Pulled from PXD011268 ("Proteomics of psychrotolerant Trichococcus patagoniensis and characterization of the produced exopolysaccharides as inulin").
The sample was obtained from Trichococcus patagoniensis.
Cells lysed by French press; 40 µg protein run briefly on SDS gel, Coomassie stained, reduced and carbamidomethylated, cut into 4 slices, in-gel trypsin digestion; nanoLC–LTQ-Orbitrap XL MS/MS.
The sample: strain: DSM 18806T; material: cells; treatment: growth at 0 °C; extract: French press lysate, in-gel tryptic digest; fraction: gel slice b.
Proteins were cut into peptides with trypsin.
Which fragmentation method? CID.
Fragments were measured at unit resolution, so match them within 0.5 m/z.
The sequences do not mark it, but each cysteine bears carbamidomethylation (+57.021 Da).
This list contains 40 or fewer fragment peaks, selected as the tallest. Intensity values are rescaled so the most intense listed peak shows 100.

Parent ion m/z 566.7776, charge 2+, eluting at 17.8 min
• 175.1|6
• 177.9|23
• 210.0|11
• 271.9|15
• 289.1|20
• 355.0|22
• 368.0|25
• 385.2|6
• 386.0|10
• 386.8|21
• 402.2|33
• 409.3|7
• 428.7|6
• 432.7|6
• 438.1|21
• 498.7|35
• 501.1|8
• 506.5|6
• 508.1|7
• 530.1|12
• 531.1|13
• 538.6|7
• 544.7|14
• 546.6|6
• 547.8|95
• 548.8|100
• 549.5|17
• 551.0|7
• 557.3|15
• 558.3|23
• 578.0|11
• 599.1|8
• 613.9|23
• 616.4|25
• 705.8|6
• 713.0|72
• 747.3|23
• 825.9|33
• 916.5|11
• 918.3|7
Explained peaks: y_1 at 175.1; y_2 at 289.1; y_3 at 402.2; y_4 at 501.1; y_5 at 616.4; y_6 at 747.3; y_7^2+ at 438.1; b_3 at 386.0; y_3-NH3 at 385.2; y_5-NH3 at 599.1; b_3-H2O at 368.0
ID: EQQMDVINR (confidence 99%)
Modified residues: none | Theoretical neutral mass: 1131.5343 Da | Precursor error: +5.6 ppm | Matched intensity: 22% | From protein: Formate acetyltransferase (C8U37_10827, A0A2T5IKY9) | Precursor neutral mass: 1131.541 Da | Residues whose order the peaks leave open: E1-Q2